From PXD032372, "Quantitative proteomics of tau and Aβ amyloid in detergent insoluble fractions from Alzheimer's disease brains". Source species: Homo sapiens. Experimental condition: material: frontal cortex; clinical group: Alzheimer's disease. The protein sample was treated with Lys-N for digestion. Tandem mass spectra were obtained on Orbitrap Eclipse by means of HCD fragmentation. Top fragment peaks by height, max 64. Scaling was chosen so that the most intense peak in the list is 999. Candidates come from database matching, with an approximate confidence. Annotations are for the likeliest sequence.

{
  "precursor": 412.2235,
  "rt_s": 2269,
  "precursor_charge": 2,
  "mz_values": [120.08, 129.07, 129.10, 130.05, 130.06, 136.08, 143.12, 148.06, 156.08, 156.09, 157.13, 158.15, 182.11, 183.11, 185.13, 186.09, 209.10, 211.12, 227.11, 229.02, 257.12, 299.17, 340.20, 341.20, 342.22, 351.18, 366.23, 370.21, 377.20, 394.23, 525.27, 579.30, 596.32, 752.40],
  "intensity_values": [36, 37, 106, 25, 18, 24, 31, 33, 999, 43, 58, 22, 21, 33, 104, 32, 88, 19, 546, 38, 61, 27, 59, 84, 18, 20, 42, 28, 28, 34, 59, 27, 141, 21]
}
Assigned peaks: 156.08 y1+, 227.11 y2+, 340.20 y3+, 525.27 y5+, 596.32 y6+, 752.40 y8+, 129.07 b2+, 299.17 b4+, 209.10 y2-H2O+, 157.13 AL-CO internal, 185.13 AL internal, 186.09 AN internal, 257.12 ANA internal, 370.21 ANAL internal
Putative IDs:
1) AGVANALAH | very strong, 99%
Monoisotopic mass: 822.4348 Da
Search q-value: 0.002
Precursor neutral mass: 822.432 Da
Peptide ends: one end was not made by the enzyme
Stretches of unproven order: N5-A6